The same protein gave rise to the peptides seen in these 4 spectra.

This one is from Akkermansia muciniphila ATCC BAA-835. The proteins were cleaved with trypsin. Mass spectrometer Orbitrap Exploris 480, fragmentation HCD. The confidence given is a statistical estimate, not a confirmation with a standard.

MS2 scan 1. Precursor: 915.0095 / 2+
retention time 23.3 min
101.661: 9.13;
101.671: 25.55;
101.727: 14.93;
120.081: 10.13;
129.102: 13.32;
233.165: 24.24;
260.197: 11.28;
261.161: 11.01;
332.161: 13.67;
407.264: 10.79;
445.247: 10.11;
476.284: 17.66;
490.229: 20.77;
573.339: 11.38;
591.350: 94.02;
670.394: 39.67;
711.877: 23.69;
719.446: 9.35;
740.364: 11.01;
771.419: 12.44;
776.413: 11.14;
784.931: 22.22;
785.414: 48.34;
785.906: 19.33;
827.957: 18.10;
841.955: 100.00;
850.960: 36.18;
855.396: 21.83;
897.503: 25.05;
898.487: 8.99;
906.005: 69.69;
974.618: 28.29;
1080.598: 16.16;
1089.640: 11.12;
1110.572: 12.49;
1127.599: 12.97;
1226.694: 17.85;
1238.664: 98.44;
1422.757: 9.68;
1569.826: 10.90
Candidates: {"FINDLHDRVKPSFLK": "99%"}
What each peak is: 120.081 -> imm(F), 129.102 -> y1-H2O+, 233.165 -> a2+, 260.197 -> y2+, 261.161 -> b2+, 332.161 -> internal-PSF, 407.264 -> y3+, 445.247 -> internal-PSFL, 476.284 -> y4-H2O+, 490.229 -> b4+, 573.339 -> y5-H2O+, 591.350 -> y5+, 670.394 -> y11++, 711.877 -> b12++, 719.446 -> y6+, 740.364 -> b6+, 776.413 -> b13-H2O++, 784.931 -> y13++, 785.414 -> b13++, 841.955 -> b14++, 855.396 -> b7+, 906.005 -> precursor-H2O++, 974.618 -> y8+, 1089.640 -> y9+, 1110.572 -> b9+, 1226.694 -> y10+, 1238.664 -> b10+, 1422.757 -> b12+, 1569.826 -> b13+

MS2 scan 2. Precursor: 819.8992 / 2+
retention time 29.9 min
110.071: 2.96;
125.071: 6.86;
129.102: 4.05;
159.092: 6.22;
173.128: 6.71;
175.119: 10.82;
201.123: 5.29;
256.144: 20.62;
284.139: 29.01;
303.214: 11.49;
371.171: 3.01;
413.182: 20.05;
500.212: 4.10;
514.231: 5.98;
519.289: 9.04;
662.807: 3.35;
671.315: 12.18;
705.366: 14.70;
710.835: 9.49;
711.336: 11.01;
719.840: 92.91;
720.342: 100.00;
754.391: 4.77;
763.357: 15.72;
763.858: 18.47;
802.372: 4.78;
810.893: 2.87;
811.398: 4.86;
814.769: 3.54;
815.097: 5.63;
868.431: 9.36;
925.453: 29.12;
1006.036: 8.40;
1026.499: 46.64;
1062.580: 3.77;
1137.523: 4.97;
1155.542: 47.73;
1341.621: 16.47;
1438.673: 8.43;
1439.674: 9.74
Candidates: {"LSPWETGYWSEKR": "99%"}
What each peak is: 159.092 -> imm(W), 173.128 -> a2+, 175.119 -> y1+, 201.123 -> b2+, 256.144 -> internal-PW-CO, 284.139 -> internal-PW, 303.214 -> y2+, 371.171 -> internal-SPW, 413.182 -> internal-PWE, 500.212 -> internal-SPWE, 514.231 -> internal-PWET, 519.289 -> y4+, 662.807 -> y10-NH3++, 671.315 -> y10++, 705.366 -> y5+, 710.835 -> y11-H2O++, 711.336 -> y11-H2O++ isotope, 719.840 -> y11++, 720.342 -> y11++ isotope, 763.357 -> y12++, 763.858 -> y12++ isotope, 810.893 -> precursor-H2O++, 811.398 -> precursor-H2O++ isotope, 868.431 -> y6+, 925.453 -> y7+, 1026.499 -> y8+, 1137.523 -> y9-H2O+, 1155.542 -> y9+, 1341.621 -> y10+, 1438.673 -> y11+, 1439.674 -> y11+ isotope

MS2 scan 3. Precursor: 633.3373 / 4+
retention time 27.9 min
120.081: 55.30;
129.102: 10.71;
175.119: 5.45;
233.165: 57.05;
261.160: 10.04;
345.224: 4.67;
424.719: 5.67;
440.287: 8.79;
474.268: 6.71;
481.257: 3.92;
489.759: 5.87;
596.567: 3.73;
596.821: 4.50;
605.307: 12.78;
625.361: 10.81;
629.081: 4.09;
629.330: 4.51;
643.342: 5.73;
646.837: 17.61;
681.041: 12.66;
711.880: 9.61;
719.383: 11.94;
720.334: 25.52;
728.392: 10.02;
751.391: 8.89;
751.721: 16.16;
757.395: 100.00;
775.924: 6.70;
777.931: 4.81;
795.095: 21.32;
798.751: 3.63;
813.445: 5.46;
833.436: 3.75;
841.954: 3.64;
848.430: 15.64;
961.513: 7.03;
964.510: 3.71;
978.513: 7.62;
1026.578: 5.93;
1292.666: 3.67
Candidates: {"FINDLHDRVKPSFLKDMEAVR": "99%"}
What each peak is: 120.081 -> imm(F), 175.119 -> y1+, 233.165 -> a2+, 261.160 -> b2+, 345.224 -> y3+, 424.719 -> y7++, 474.268 -> y4+, 481.257 -> y8++, 596.567 -> y20++++, 596.821 -> y20++++ isotope, 605.307 -> y5+, 629.081 -> precursor-NH3++++, 629.330 -> precursor-NH3++++ isotope, 643.342 -> y16+++, 646.837 -> y11++, 681.041 -> y17+++, 711.880 -> b12++, 719.383 -> y18+++, 720.334 -> y6+, 757.395 -> y19+++, 795.095 -> y20+++, 833.436 -> b14-NH3++, 841.954 -> b14++, 848.430 -> y7+, 961.513 -> y8+, 964.510 -> y16++, 1292.666 -> y11+

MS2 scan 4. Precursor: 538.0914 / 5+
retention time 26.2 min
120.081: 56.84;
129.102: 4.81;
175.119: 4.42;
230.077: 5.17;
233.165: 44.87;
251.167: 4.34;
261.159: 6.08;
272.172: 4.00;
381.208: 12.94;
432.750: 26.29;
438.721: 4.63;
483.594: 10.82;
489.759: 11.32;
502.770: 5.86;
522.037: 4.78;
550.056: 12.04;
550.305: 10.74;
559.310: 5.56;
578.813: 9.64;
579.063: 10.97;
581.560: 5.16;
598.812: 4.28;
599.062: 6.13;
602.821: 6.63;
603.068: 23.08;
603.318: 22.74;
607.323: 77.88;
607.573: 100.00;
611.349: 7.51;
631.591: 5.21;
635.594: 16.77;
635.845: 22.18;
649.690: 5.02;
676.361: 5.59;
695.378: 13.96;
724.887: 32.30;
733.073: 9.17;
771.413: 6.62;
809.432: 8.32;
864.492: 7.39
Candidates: {"FINDLHDRVKPSFLKDMEAVRR": "99%"}
What each peak is: 120.081 -> imm(F), 175.119 -> y1+, 230.077 -> internal-ND, 233.165 -> a2+, 251.167 -> y4++, 261.159 -> b2+, 381.208 -> y6++, 438.721 -> y7++, 483.594 -> y12+++, 502.770 -> y8++, 550.305 -> y9-H2O++, 559.310 -> y9++, 603.318 -> b5+, 611.349 -> y15+++, 649.690 -> y16+++, 676.361 -> y11++, 695.378 -> y17+++, 724.887 -> y12++, 733.073 -> y18+++, 771.413 -> y19+++, 809.432 -> y20+++

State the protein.
oligopeptidase A (Amuc_2167, B2UPU6).

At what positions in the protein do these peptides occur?
FINDLHDRVKPSFLK (298-312), FINDLHDRVKPSFLKDMEAVR (298-318), FINDLHDRVKPSFLKDMEAVRR (298-319), LSPWETGYWSEKR (332-344).

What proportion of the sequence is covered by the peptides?
Together they cover 35 out of 700 residues (5%).